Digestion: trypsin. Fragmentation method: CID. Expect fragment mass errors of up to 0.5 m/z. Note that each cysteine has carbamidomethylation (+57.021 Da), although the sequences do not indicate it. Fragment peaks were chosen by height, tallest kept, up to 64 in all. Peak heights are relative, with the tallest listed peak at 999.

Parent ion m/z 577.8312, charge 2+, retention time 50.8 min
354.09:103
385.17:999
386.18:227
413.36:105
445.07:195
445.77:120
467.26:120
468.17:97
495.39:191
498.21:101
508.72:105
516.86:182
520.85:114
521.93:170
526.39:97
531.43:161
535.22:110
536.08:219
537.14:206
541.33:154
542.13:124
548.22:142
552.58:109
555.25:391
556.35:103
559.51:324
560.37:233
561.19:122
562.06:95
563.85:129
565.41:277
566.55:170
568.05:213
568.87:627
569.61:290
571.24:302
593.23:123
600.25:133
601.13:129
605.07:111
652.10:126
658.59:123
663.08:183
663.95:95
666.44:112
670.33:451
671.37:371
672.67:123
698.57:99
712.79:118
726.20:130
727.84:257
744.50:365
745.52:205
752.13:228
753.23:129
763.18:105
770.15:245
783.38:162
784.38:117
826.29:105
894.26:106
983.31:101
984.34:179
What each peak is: y3 +PLR at 385.17; y4 +L at 498.21; y5 +G at 555.25; y6 +D at 670.33; y7 +L at 783.38; b7 at 600.25; b5-H2O at 354.09; precursor-H2O²⁺ at 568.87; y3 isotope at 386.18; y5 isotope at 556.35
Top candidate: LGGGSLDGLPLR
Match confidence: 99%
Chemical formula: C50H87N15O16
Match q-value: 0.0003
Order not fixed by the main ion series: L1-S5, P10-R12